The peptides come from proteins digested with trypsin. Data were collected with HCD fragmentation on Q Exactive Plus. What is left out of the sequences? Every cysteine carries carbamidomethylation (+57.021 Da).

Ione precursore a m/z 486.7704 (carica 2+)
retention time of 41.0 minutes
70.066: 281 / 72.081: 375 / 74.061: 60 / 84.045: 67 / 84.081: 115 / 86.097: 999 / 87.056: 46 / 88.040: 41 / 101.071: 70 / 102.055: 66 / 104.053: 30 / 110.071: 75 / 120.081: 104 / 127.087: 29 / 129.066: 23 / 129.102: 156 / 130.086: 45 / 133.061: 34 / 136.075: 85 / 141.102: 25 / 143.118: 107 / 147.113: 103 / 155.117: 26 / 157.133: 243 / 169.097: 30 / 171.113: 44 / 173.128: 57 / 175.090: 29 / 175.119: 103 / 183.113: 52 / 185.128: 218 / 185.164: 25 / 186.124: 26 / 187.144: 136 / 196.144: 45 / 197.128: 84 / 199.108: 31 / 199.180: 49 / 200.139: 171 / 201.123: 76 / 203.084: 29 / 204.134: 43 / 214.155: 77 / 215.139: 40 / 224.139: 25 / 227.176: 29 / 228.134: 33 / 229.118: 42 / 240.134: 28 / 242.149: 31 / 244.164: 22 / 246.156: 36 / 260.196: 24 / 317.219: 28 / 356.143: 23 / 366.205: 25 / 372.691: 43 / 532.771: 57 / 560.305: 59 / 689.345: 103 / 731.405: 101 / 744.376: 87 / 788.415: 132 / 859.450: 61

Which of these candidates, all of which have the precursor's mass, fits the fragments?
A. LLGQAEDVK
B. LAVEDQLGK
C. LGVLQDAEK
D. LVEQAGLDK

Answer B: LAVEDQLGK. The matched b and y ions number 4 for A, 8 for B, 3 for C and 2 for D.

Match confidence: 0.99
Fragment annotation: imm. L/I = 86.097, imm. V = 72.081, a(2) = 157.133, b(2) = 185.128, y(1)-18 = 129.102, y(7) = 788.415, imm. K-17 = 84.081, int. AV-28 = 143.118, y(1) = 147.113, y(6) = 689.345, int. QL-28 = 214.155, int. VE-28 = 201.123, imm. Q = 101.071, imm. E-18 = 84.045, imm. E = 102.055, y(8) = 859.450, y(5) = 560.305, y(1)-17 = 130.086, int. AV = 171.113, y(2) = 204.134, int. VE = 229.118, imm. D = 88.040, int. QL = 242.149, y(3) = 317.219, y(2)-18 = 186.124